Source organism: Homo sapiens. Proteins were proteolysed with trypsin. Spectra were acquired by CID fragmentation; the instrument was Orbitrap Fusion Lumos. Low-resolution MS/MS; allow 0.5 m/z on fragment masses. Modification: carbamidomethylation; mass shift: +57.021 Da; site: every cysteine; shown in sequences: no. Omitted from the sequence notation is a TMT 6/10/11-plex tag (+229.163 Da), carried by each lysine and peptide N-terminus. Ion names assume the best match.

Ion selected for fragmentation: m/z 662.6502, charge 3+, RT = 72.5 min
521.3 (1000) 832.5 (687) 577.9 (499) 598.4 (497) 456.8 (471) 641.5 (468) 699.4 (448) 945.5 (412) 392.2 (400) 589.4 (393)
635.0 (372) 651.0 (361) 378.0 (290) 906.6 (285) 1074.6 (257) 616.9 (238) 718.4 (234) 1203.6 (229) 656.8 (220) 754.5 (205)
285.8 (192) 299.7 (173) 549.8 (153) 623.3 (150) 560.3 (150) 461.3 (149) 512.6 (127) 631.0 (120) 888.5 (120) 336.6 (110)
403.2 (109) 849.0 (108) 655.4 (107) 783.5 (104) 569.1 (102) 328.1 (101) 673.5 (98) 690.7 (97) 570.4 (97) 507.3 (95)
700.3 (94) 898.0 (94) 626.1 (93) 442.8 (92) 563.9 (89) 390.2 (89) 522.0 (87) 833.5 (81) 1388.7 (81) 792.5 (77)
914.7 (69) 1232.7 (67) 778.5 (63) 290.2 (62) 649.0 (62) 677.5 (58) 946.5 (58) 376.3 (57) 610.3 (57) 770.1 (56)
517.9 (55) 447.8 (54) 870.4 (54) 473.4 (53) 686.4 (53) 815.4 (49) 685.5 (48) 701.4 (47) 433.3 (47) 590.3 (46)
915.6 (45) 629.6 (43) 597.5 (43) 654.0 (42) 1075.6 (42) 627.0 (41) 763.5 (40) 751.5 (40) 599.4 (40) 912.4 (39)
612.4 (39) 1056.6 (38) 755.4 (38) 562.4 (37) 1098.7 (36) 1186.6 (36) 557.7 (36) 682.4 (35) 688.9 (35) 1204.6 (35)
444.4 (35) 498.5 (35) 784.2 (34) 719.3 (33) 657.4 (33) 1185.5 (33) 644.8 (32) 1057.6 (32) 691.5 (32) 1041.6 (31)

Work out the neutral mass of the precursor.
1984.929 Da; that is (m/z − 1.00728) times 3.

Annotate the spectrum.
y2 at 290.2, y3 at 403.2, y4 at 589.4, y5 at 718.4, y6 at 832.5, y7 at 945.5, y7++ at 473.4, y8 at 1074.6, y9 at 1203.6, y11 at 1388.7, y12++ at 763.5, b1 at 390.2, b2 at 461.3, b3 at 598.4, b3++ at 299.7, b4 at 655.4, b4++ at 328.1, b5 at 783.5, b5++ at 392.2, b6 at 912.4, b6++ at 456.8, b7 at 1041.6, b7++ at 521.3, b8++ at 577.9, b9++ at 635.0, b10++ at 699.4, b11++ at 792.5, b12++ at 849.0, b13++ at 906.6, y6-NH3 at 815.4, y8-H2O at 1056.6, y9-NH3 at 1186.6, y12-H2O++ at 754.5, b8-H2O++ at 569.1, b9-H2O++ at 626.1, a2 at 433.3, a3 at 570.4, precursor-H2O+++ at 656.8, y4 13C at 590.3, b3 13C at 599.4, y5 13C at 719.3, y6 13C at 833.5, y7 13C at 946.5, y8-H2O 13C at 1057.6, y8 13C at 1075.6, y9 13C at 1204.6

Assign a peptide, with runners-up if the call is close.
CAHGQEELNEWLDR
Match probability: 0.99

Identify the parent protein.
Zinc finger CCCH domain-containing protein 7B (ZC3H7B, Q9UGR2), residues 909 to 922.

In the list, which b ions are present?
b1, b2, b3, b4, b5, b6, b7, b8, b9, b10, b11, b12 and b13.

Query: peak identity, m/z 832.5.
Peak at m/z 832.5, assigned y6: the last 6 residues (NEWLDR), charge 1+.

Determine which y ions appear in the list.
y2, y3, y4, y5, y6, y7, y8, y9, y11 and y12.